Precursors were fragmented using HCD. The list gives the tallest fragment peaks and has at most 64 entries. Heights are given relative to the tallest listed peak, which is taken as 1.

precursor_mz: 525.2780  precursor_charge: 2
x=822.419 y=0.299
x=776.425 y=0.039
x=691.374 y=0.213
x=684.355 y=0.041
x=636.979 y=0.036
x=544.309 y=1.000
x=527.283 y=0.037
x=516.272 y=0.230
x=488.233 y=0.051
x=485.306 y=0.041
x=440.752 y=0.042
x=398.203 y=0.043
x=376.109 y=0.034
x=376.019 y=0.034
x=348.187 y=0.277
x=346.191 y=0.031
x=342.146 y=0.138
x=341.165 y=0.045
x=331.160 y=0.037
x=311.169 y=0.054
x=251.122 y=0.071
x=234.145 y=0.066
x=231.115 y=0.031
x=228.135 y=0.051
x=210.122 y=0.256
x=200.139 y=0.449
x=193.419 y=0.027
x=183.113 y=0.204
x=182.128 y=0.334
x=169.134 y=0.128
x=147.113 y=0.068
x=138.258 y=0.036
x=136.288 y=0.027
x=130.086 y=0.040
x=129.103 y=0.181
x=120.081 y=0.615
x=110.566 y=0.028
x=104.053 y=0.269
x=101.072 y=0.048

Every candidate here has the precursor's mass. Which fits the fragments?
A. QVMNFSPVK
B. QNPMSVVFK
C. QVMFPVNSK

Candidate C. Tally of matched b and y ions: 5 for A, 1 for B and 8 for C.

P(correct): 99%
Ion assignments:
- 101.07: a1
- 104.05: imm. M
- 120.08: imm. F
- 129.10: y1-H2O
- 130.09: y1-NH3
- 147.11: y1
- 200.14: a2
- 210.12: b2-H2O
- 228.14: b2
- 231.12: VM internal
- 234.15: y2
- 311.17: PVN internal
- 331.16: y3-NH3
- 341.17: b3-H2O
- 342.15: b3-NH3
- 346.19: y6++
- 348.19: y3
- 398.20: PVNS internal
- 488.23: b4-H2O
- 516.27: prec-H2O++
- 527.28: y5-NH3
- 544.31: y5
- 684.36: b6-H2O
- 691.37: y6
- 822.42: y7